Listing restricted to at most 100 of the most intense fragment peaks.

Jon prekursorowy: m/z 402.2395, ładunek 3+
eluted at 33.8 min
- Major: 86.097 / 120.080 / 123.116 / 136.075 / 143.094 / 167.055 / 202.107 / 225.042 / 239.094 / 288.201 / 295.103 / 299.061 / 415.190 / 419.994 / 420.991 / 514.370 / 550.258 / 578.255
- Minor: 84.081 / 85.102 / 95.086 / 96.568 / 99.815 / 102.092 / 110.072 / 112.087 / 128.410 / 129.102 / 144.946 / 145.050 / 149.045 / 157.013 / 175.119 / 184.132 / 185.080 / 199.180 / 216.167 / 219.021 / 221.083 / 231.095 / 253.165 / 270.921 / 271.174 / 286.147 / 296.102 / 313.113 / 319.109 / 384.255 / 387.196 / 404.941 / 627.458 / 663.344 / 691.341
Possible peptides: {"REEYLLLRL": "99%"}
PTMs: none; Elemental formula: C55H93N15O15; Monoisotopic mass: 1203.6976 Da; Precursor mass error: -0.7 ppm; Matched intensity: 41%; Cleavages seen: 5 of 8; Protein: Ras GTPase-activating-like protein IQGAP1 (IQGAP1, P46940); Protein positions: 1017-1025
Peak assignments:
86.097	L/I immonium
112.087	R-NH3 immonium
136.075	Y immonium
271.174	y(2)-NH3
286.147	b(2)
288.201	y(2)
384.255	y(3)-NH3
387.196	a(3)
415.190	b(3)
514.370	y(4)
550.258	a(4)
578.255	b(4)
627.458	y(5)
663.344	a(5)
691.341	b(5)

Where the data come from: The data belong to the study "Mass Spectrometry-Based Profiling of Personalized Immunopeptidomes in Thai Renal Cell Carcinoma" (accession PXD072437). The sample originates from Homo sapiens. The sample: material: kidney tumour tissue; clinical group: renal cell carcinoma; extract: HLA class I immunopeptides (W6/32 immunoprecipitation); fraction: 8. The peptides were analyzed without enzymatic digestion. Note that the instrument was Q Exactive HF.